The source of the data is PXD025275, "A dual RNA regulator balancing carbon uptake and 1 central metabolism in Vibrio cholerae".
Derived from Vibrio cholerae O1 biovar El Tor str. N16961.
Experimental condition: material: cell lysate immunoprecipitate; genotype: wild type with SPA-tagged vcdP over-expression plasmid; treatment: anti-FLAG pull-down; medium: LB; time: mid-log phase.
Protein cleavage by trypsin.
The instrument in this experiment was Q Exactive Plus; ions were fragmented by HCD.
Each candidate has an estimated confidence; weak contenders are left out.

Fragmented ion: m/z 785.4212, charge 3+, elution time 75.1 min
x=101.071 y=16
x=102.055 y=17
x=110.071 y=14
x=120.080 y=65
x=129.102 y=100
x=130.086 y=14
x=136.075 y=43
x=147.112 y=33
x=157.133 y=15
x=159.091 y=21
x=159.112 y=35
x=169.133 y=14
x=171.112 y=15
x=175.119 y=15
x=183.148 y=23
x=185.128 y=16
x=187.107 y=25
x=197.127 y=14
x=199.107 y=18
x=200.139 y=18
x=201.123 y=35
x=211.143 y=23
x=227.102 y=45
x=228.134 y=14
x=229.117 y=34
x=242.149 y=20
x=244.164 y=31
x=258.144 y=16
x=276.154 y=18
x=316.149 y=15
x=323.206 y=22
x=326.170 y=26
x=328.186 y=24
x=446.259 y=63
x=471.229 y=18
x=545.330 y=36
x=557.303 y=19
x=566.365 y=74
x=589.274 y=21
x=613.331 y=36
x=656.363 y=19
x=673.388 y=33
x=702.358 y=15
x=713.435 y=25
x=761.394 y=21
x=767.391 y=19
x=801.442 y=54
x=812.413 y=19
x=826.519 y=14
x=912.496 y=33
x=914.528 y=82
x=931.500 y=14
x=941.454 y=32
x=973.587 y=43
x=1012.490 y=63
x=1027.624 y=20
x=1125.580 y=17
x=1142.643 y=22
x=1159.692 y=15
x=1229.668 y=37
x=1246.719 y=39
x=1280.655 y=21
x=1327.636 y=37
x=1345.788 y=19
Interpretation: LAKPDATDEALSDILQQVGLEK [near certain, 99%]
Modifications: none
Precursor error: +1.7 ppm
Bonds covered: 14 of 21
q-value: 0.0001
From protein: Glutathione/L-cysteine transport system ATP-binding/permease protein CydC (VC_1180, Q9KSS6)
Location: 436-457
Species: Vibrio cholerae
Measured neutral mass: 2353.242 Da
Annotation: [(129.102, "y1-H2O"), (914.528, "y8"), (1012.490, "b10"), (446.259, "y4"), (801.442, "y7"), (1327.636, "b13"), (1229.668, "y11"), (545.330, "y5"), (147.112, "y1"), (673.388, "y6"), (941.454, "b9"), (1142.643, "y10"), (1027.624, "y9"), (812.413, "b8"), (656.363, "y6-NH3"), (276.154, "y2"), (471.229, "b9++"), (102.055, "imm. E"), (1125.580, "b11"), (258.144, "y2-H2O"), (101.071, "imm. Q"), (185.128, "b2"), (316.149, "LSD internal"), (157.133, "a2"), (130.086, "y1-NH3"), (197.127, "b4-NH3++")]